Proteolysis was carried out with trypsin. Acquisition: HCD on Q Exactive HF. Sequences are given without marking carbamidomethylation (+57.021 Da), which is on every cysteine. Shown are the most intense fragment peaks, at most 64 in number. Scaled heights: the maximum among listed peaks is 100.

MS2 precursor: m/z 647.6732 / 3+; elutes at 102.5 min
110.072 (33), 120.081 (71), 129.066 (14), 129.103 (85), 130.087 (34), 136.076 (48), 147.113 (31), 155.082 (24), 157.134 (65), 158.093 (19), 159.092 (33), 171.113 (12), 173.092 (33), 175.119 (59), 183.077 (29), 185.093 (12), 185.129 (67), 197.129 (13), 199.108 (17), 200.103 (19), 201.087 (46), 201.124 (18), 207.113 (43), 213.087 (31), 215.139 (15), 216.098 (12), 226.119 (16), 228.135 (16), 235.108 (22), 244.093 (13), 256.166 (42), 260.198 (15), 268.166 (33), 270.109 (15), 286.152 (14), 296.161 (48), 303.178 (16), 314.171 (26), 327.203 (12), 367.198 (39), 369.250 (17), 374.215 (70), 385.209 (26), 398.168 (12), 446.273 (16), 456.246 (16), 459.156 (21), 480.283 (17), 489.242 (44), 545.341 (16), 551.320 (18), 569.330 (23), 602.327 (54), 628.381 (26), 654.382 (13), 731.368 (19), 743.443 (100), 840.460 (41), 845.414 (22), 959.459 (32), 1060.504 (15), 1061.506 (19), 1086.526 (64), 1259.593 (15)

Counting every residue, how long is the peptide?
The peptide has 18 residues.

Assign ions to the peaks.
y1 +R (175.12), y2 +Q (303.18), y3 +A (374.22), y4 +D (489.24), y5 +L (602.33), y6 +E (731.37), y7 +N (845.41), y8 +N (959.46), y9 +T (1060.50), y11 +AQ (1259.59), b2 +EA (201.09), b3 +I (314.17), b4 +A (385.21), b6 +LA (569.33), y1-NH3 (158.09), y2-NH3 (286.15), b2-H2O (183.08), b3-H2O (296.16), b4-H2O (367.20), b5-H2O (480.28), b6-H2O (551.32), a2 (173.09), int. AIA (256.17), int. AIAL (369.25), y9 iso1 (1061.51)

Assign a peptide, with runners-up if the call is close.
  EAIALAIAQTNNELDAQR, 0.99